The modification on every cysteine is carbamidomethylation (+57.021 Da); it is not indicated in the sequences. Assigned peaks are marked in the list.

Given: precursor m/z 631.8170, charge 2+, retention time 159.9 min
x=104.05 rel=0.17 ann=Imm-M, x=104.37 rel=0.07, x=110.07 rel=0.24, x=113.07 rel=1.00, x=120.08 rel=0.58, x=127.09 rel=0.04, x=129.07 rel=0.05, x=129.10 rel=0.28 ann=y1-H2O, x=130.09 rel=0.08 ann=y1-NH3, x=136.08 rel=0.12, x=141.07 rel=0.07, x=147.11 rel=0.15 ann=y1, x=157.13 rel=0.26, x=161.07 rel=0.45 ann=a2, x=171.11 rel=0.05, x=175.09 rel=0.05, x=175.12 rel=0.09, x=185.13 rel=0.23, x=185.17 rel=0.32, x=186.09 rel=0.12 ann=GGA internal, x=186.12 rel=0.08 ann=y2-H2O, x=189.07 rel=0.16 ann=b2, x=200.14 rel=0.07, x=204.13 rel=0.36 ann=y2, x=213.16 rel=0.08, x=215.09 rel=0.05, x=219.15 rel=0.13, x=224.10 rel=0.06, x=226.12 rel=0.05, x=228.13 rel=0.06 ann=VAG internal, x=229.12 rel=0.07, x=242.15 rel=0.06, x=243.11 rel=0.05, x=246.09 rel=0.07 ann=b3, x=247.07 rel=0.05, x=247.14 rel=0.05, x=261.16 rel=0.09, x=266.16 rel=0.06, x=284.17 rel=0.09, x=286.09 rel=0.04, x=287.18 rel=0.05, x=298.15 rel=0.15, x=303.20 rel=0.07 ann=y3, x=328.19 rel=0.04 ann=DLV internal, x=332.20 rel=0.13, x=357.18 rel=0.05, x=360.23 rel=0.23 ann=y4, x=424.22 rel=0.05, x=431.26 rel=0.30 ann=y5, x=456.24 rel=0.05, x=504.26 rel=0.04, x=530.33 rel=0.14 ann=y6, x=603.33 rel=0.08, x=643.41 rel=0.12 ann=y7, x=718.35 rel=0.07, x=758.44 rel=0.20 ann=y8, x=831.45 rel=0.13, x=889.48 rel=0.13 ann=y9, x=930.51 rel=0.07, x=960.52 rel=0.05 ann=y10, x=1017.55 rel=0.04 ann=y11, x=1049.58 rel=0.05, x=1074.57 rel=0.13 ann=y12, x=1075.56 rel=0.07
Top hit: GMGGAMDLVAGVGK (confidence 99%)
Formula: C52H91N15O17S2 | Precursor mass error: +2.8 ppm | Matched intensity: 40% | Bonds covered: 12 of 13 | Protein: 3-oxoacid CoA-transferase, B subunit (L490_3490, A0ABR4RIV7) | Stretches of unproven order: G1-M2

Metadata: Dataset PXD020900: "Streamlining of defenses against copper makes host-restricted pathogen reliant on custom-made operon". The sample was taken from Bordetella bronchiseptica. Sample details: material: cells; medium: Stainer-Scholte medium. Proteolysis was carried out with trypsin. Mass spectrometer used: Q Exactive.